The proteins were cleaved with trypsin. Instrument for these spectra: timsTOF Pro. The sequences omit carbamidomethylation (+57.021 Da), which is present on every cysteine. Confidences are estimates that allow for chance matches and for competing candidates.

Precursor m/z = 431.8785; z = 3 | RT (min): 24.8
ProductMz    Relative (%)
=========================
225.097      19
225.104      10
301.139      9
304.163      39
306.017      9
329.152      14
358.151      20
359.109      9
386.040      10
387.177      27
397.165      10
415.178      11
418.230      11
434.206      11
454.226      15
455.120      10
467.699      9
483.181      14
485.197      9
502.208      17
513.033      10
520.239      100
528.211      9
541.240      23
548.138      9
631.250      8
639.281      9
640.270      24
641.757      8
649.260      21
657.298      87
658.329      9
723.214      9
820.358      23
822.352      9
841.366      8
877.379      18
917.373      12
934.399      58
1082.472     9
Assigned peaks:
* 304.163 = y2
* 520.239 = y4
* 657.298 = y5
* 329.152 = y5(2+)
* 820.358 = y6
* 877.379 = y7
* 934.399 = y8
* 467.699 = y8(2+)
* 541.240 = y9(2+)
* 639.281 = y5-18
* 640.270 = y5-17
* 917.373 = y8-17
* 225.097 = int. HS
* 358.151 = int. GYH
* 483.181 = int. HSEE
Putative IDs:
1. VIFGGYHSEER | 99%
Monoisotopic mass: 1292.6149 Da
Explained intensity: 63%
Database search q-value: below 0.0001
Precursor neutral mass: 1292.614 Da